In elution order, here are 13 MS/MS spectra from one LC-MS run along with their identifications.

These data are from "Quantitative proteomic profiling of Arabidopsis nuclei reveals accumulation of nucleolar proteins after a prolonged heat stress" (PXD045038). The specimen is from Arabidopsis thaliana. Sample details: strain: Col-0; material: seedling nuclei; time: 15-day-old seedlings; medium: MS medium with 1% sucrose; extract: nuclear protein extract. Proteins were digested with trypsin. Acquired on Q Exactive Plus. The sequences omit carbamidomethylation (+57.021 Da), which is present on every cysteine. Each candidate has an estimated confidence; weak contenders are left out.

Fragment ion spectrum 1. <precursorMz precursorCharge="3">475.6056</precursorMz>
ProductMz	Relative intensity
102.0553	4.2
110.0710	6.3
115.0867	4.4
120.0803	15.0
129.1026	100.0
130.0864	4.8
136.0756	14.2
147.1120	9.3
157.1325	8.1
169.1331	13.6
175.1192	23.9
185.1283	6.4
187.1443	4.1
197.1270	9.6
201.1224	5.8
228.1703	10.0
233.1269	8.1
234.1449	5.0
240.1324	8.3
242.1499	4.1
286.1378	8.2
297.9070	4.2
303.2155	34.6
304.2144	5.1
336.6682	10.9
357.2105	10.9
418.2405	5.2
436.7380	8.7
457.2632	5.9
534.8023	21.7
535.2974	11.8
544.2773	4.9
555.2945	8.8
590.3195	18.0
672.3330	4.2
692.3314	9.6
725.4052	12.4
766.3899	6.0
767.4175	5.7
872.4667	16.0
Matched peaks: {"y1": 175.1192, "y2": 303.2155, "y3": 418.2405, "y4": 555.2945, "y6": 725.4052, "y7": 872.4667, "y7++": 436.7380, "y9++": 534.8023, "b2": 228.1703, "b3": 357.2105, "y10-H2O++": 590.3195, "internal-PV-CO": 169.1331, "internal-PV": 197.1270, "Imm-E": 102.0553, "Imm-H": 110.0710, "Imm-F": 120.0803}
Peptide matches: {"VKEPVFGLHDKR": "almost certain"}
Modifications: none
Formula: C65H105N19O17
Cleavages seen: 8 of 11
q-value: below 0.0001

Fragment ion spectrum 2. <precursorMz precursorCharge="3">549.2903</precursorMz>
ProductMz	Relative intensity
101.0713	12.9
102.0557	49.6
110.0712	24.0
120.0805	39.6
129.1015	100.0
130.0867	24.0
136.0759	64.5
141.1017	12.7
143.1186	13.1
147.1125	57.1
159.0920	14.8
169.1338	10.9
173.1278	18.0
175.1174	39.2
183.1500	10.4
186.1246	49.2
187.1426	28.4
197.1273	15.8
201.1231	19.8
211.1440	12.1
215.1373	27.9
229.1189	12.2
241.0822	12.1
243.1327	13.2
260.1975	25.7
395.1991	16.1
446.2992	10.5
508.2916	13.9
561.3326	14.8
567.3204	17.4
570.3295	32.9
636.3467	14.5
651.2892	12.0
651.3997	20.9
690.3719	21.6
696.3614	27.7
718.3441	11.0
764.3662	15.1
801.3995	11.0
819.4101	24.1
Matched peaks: {"y1": 147.1125, "y2": 260.1975, "y4": 446.2992, "y5": 561.3326, "y6": 690.3719, "y7": 819.4101, "y1-H2O": 129.1015, "y1-NH3": 130.0867, "y4-NH3++": 215.1373, "y7-H2O": 801.3995, "y11-NH3++": 636.3467, "b2-H2O": 241.0822, "b5-H2O": 567.3204, "b6-H2O": 696.3614, "a1": 102.0557}
Peptide matches: {"EEVKVEIEEDSVLK": "highly likely"}
Modifications: none
Formula: C71H120N16O28
Cleavages seen: 6 of 13
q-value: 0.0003
Species: Arabidopsis thaliana

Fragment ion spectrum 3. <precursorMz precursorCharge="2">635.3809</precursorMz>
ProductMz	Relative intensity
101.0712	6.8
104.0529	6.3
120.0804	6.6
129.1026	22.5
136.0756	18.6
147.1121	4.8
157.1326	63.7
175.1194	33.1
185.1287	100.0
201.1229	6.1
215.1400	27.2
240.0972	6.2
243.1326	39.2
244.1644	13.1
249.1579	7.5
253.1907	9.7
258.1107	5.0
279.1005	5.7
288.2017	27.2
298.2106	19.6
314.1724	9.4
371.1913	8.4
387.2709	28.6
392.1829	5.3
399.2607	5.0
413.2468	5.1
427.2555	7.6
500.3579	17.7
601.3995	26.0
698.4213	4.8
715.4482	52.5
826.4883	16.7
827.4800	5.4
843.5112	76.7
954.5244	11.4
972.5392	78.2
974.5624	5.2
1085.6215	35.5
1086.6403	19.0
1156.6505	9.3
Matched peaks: {"y1": 175.1194, "y2": 288.2017, "y3": 387.2709, "y4": 500.3579, "y5": 601.3995, "y6": 715.4482, "y7": 843.5112, "y8": 972.5392, "y9": 1085.6215, "y10": 1156.6505, "b2": 185.1287, "b3": 298.2106, "b4": 427.2555, "y6-NH3": 698.4213, "y7-NH3": 826.4883, "y7-H2O++": 413.2468, "y8-H2O": 954.5244, "a2": 157.1326, "a4": 399.2607, "internal-TL": 215.1400, "internal-LE": 243.1326, "internal-ALE": 314.1724, "internal-LEQ": 371.1913, "Imm-Q": 101.0712}
Peptide matches: {"LALEQNTLVIR": "almost certain"}
Modifications: none
Formula: C56H100N16O17
Cleavages seen: 10 of 10
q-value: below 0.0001

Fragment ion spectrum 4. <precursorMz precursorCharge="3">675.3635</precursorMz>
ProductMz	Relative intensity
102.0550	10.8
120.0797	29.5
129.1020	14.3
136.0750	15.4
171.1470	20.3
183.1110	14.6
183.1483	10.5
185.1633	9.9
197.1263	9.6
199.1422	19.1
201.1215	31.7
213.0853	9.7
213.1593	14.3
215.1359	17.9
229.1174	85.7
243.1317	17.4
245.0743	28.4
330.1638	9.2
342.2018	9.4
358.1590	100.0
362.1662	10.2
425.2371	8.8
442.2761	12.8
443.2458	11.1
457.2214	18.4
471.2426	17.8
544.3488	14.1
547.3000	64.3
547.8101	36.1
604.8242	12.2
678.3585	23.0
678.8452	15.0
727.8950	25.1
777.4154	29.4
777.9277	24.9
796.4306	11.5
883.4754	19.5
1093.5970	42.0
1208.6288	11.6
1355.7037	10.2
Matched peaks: {"y4": 544.3488, "y6": 796.4306, "y7": 883.4754, "y9": 1093.5970, "y9++": 547.3000, "y10": 1208.6288, "y10++": 604.8242, "y11": 1355.7037, "y11++": 678.3585, "y12++": 727.8950, "y13++": 777.4154, "b2": 229.1174, "b3": 358.1590, "b4": 471.2426, "y1-H2O": 129.1020, "a2": 201.1215, "a3": 330.1638, "a4": 443.2458, "internal-VV-CO": 171.1470, "internal-IV-CO": 185.1633, "internal-VV": 199.1422, "internal-DP": 213.0853, "internal-IV": 213.1593, "internal-EI-CO": 215.1359, "internal-EI": 243.1317, "internal-DE": 245.0743, "internal-EIV": 342.2018, "internal-VFD": 362.1662, "Imm-E": 102.0550, "Imm-F": 120.0797}
Peptide matches: {"LDEIVVFDPLSHDQLRK": "almost certain"}
Modifications: none
Formula: C91H146N24O28
Cleavages seen: 10 of 16
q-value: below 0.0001

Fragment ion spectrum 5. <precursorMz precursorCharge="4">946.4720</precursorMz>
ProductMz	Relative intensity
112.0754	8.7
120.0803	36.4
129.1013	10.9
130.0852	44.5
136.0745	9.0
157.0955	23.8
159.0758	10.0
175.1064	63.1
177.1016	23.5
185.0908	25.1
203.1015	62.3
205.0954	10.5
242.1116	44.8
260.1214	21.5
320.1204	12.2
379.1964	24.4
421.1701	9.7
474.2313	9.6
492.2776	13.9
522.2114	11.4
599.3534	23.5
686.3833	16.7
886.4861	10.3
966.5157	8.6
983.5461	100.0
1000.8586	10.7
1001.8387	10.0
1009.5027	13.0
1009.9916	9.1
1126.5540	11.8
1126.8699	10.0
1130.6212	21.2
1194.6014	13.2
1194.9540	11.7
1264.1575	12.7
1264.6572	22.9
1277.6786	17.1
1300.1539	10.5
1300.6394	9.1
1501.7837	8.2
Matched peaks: {"y5": 599.3534, "y6": 686.3833, "y8": 886.4861, "y9": 983.5461, "y9++": 492.2776, "y10": 1130.6212, "y11": 1277.6786, "y22++": 1264.1575, "y27+++": 1000.8586, "b2": 203.1015, "b3": 260.1214, "b5": 522.2114, "y1-H2O": 129.1013, "y1-NH3": 130.0852, "y9-NH3": 966.5157, "b2-H2O": 185.0908, "b3-H2O": 242.1116, "a2": 175.1064, "internal-TG": 159.0758, "internal-GF-CO": 177.1016, "internal-GF": 205.0954, "internal-GFD": 320.1204, "internal-TGFD": 421.1701, "internal-PAYAA": 474.2313, "Imm-F": 120.0803, "Imm-Y": 136.0745, "y22++ M+1": 1264.6572}
Peptide matches: {"TTGFDSSSPAYAAPHFSKPAKEDIFFPSLSPNLQK": "highly likely"}
Modifications: none
Formula: C174H256N42O53
Cleavages seen: 11 of 34
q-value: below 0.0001

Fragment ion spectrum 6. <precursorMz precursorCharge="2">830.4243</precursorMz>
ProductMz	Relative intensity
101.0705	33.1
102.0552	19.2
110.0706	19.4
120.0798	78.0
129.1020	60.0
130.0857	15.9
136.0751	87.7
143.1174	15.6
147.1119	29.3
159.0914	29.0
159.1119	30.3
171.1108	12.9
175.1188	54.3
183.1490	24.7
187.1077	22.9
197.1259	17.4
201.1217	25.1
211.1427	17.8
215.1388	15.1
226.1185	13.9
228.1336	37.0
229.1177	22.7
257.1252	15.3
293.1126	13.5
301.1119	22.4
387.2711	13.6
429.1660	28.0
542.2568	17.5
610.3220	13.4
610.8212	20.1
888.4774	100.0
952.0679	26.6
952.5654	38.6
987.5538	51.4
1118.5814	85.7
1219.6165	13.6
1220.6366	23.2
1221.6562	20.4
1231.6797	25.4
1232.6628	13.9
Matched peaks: {"y1": 175.1188, "y3": 387.2711, "y8": 888.4774, "y9": 987.5538, "y10": 1118.5814, "y11": 1231.6797, "b3": 301.1119, "b4": 429.1660, "b5": 542.2568, "Imm-Q": 101.0705, "Imm-E": 102.0552}
Peptide matches: {"GDQQIMVGSLEDVLR": "almost certain"}
Modifications: none
Formula: C69H118N20O25S
Cleavages seen: 7 of 14
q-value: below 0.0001
Species: Arabidopsis thaliana

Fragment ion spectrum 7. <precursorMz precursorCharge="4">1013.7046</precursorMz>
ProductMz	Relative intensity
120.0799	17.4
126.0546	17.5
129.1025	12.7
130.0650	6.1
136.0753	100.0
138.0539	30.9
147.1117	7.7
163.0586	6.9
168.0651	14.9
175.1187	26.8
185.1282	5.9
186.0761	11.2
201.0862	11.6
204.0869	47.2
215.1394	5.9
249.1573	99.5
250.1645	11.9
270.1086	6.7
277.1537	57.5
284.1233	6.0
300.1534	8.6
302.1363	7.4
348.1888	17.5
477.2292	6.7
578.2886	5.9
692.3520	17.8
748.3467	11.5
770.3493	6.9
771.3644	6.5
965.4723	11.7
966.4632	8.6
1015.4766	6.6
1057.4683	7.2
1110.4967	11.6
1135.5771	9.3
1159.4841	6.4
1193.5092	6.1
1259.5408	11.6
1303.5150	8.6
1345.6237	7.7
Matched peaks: {"y1": 175.1187, "y5": 770.3493, "y9": 1303.5150, "b2": 277.1537, "b3": 348.1888, "b4": 477.2292, "b5": 578.2886, "b16++": 966.4632, "a2": 249.1573, "internal-LA": 185.1282, "internal-AE": 201.0862, "internal-AET-H2O": 284.1233, "internal-AET": 302.1363, "Imm-F": 120.0799, "Imm-Y": 136.0753}
Peptide matches: {"YLAETFGNWASFRPQYM(+15.99)IGSGNNKDCEEWFFDR": "highly likely"}
Modifications: oxidation on M17
Formula: C183H251N47O55S2
Cleavages seen: 8 of 32
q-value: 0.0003

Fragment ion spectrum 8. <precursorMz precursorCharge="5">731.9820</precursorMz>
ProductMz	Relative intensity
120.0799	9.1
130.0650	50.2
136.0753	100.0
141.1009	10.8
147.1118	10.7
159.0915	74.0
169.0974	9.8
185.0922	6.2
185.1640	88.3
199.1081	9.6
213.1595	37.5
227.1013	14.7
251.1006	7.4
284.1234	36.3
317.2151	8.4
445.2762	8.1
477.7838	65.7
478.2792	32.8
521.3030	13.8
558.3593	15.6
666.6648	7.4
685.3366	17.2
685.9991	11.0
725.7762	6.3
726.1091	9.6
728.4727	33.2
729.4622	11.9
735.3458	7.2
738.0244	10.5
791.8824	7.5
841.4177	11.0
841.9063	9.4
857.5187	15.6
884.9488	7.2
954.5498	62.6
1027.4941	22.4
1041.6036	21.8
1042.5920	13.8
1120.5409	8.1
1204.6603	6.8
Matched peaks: {"y1": 147.1118, "y3": 317.2151, "y4": 445.2762, "y5": 558.3593, "y7": 728.4727, "y8": 857.5187, "y9": 954.5498, "y9++": 477.7838, "y10": 1041.6036, "y10++": 521.3030, "y11": 1204.6603, "b2": 213.1595, "b15++": 841.4177, "a2": 185.1640, "internal-PA-CO": 141.1009, "internal-PA": 169.0974, "internal-SP": 185.0922, "internal-PE-CO": 199.1081, "internal-PE": 227.1013, "internal-YS": 251.1006, "internal-PAD": 284.1234, "Imm-F": 120.0799, "Imm-Y": 136.0753, "Imm-W": 159.0915}
Peptide matches: {"VLPADPFVINHPDEHLVSVEGWYSPEGIIQGIK": "highly likely"}
Modifications: none
Formula: C170H255N41O49
Cleavages seen: 11 of 32
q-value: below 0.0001

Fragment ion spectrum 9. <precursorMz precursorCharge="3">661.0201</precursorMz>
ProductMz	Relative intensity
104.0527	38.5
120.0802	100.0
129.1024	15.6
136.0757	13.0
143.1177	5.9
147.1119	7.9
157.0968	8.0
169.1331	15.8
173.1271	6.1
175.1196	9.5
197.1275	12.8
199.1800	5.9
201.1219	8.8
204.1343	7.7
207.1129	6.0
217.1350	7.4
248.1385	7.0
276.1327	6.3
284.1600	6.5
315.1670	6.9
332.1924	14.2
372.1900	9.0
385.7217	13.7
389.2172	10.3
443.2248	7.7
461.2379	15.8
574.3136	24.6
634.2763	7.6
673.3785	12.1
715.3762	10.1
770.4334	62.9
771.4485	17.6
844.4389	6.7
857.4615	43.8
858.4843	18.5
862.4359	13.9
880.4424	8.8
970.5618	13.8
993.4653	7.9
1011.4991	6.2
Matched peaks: {"y1": 147.1119, "y2": 204.1343, "y3": 332.1924, "y4": 461.2379, "y5": 574.3136, "y6": 673.3785, "y7": 770.4334, "y7++": 385.7217, "y8": 857.4615, "y9": 970.5618, "b2": 276.1327, "b3": 389.2172, "b8": 880.4424, "b9": 1011.4991, "y1-H2O": 129.1024, "y3-NH3": 315.1670, "y4-H2O": 443.2248, "y16-H2O++": 844.4389, "b3-NH3": 372.1900, "b7-H2O": 715.3762, "b8-H2O": 862.4359, "b9-H2O": 993.4653, "a2": 248.1385, "internal-PV-CO": 169.1331, "internal-IS-CO": 173.1271, "internal-PV": 197.1275, "internal-IS": 201.1219, "internal-SPV": 284.1600, "Imm-M": 104.0527, "Imm-F": 120.0802}
Peptide matches: {"QFLLGSSFMISPVLEQGK": "almost certain"}
Modifications: none
Formula: C91H145N21O26S
Cleavages seen: 12 of 17
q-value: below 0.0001
Species: Arabidopsis thaliana

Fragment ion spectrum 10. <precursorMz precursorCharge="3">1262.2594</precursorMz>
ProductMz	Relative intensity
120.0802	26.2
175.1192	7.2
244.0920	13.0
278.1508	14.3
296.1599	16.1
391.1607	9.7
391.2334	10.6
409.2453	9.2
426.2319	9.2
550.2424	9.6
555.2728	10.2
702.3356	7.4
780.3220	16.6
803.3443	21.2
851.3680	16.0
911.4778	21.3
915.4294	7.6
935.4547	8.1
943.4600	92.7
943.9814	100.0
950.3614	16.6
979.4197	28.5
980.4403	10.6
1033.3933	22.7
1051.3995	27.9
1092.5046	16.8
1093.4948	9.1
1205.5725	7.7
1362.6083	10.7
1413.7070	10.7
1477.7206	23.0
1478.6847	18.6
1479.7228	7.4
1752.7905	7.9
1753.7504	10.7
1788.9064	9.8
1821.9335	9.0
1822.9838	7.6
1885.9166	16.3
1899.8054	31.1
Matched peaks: {"y1": 175.1192, "y4": 550.2424, "y6": 780.3220, "y7": 851.3680, "y8": 979.4197, "y9": 1092.5046, "y10": 1205.5725, "y13": 1477.7206, "y16": 1788.9064, "y17": 1885.9166, "y17++": 943.4600, "b8": 950.3614, "b9": 1051.3995, "b12": 1362.6083, "b14++": 803.3443, "b16": 1899.8054, "y8-CH4SO": 915.4294, "y12-NH3++": 702.3356, "y13-CH4SO": 1413.7070, "y17-CH4SO": 1821.9335, "y17-CH4SO++": 911.4778, "b9-H2O": 1033.3933, "internal-NE": 244.0920, "internal-PPT-H2O": 278.1508, "internal-PPT": 296.1599, "internal-NEF": 391.1607, "internal-PPTI": 409.2453, "internal-PTLN": 426.2319, "internal-PTLNE": 555.2728, "Imm-F": 120.0802}
Peptide matches: {"NTDDHGYFTPTLNEFFPPTIGNTLIQATENM(+15.99)NR": "highly likely"}
Modifications: oxidation on M31
Formula: C166H246N44O56S
Cleavages seen: 14 of 32
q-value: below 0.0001
Species: Arabidopsis thaliana

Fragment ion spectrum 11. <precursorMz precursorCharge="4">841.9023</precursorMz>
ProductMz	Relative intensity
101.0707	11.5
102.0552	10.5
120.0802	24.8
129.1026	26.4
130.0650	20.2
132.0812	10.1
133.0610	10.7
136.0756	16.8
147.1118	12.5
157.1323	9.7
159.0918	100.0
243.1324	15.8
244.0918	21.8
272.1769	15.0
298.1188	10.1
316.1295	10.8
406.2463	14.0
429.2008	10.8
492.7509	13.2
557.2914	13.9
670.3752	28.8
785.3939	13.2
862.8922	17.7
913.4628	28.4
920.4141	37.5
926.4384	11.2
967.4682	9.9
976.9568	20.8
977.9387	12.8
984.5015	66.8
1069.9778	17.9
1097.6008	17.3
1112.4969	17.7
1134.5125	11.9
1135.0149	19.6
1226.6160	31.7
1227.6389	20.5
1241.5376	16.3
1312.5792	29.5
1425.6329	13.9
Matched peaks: {"y1": 147.1118, "y3": 406.2463, "y7": 926.4384, "y9": 1112.4969, "y10": 1241.5376, "y11": 1312.5792, "y12": 1425.6329, "y15++": 862.8922, "y16++": 920.4141, "y17++": 976.9568, "y18++": 1069.9778, "y19++": 1134.5125, "b5": 557.2914, "b6": 670.3752, "b7": 785.3939, "b8": 913.4628, "b9": 984.5015, "b9++": 492.7509, "b10": 1097.6008, "b11": 1226.6160, "y1-H2O": 129.1026, "b9-NH3": 967.4682, "internal-IE": 243.1324, "internal-DQ": 244.0918, "internal-EW-H2O": 298.1188, "internal-EW": 316.1295, "internal-IEDA": 429.2008, "Imm-Q": 101.0707, "Imm-E": 102.0552, "Imm-F": 120.0802, "Imm-W": 159.0918, "y19++ M+1": 1135.0149}
Peptide matches: {"KIEDAIDQAIEWLDGNQLAEADEFEDKMK": "almost certain"}
Modifications: none
Formula: C146H226N36O53S
Cleavages seen: 17 of 28
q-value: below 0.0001

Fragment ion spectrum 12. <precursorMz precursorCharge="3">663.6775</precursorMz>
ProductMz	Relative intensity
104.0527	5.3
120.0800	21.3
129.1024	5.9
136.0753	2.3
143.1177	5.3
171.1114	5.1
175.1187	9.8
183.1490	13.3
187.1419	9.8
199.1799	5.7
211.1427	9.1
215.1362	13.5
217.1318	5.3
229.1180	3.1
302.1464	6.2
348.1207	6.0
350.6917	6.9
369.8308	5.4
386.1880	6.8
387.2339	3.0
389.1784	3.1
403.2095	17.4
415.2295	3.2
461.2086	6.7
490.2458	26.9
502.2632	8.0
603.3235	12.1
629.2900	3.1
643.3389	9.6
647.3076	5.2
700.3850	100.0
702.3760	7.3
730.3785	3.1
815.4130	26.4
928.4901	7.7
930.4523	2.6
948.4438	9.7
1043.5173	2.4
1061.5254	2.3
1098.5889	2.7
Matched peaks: {"y1": 175.1187, "y3": 403.2095, "y4": 490.2458, "y5": 603.3235, "y6": 700.3850, "y6++": 350.6917, "y7": 815.4130, "y8": 928.4901, "y10": 1098.5889, "b2": 215.1362, "b4": 461.2086, "b6": 647.3076, "b9": 948.4438, "b10": 1061.5254, "y3-NH3": 386.1880, "b6-H2O": 629.2900, "b9-H2O": 930.4523, "b10-H2O": 1043.5173, "a2": 187.1419, "internal-GL-CO": 143.1177, "internal-GL": 171.1114, "internal-PL-CO": 183.1490, "internal-PL": 211.1427, "internal-LD": 229.1180, "internal-PFG": 302.1464, "internal-TMD": 348.1207, "internal-SPFG": 389.1784, "internal-PFGL": 415.2295, "internal-PFGLLD": 643.3389, "Imm-M": 104.0527, "Imm-F": 120.0800}
Peptide matches: {"LTMDVSPFGLLDPLSPMR": "almost certain"}
Modifications: none
Formula: C89H145N21O26S2
Cleavages seen: 12 of 17
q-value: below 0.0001
Species: Arabidopsis thaliana

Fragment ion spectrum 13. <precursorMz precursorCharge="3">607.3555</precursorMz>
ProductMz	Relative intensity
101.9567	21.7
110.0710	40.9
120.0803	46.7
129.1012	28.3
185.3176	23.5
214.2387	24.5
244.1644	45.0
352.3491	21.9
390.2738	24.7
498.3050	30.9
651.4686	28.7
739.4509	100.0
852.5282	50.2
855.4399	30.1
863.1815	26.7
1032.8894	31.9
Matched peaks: {"y2": 244.1644, "y7": 855.4399, "b4": 498.3050, "b6": 739.4509, "b7": 852.5282, "y1-H2O": 129.1012, "Imm-F": 120.0803}
Peptide matches: {"RIDLIQIIIYMGFPK": "highly likely"}
Modifications: none
Formula: C87H142N20O20S
Cleavages seen: 5 of 14
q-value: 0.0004
Species: Arabidopsis thaliana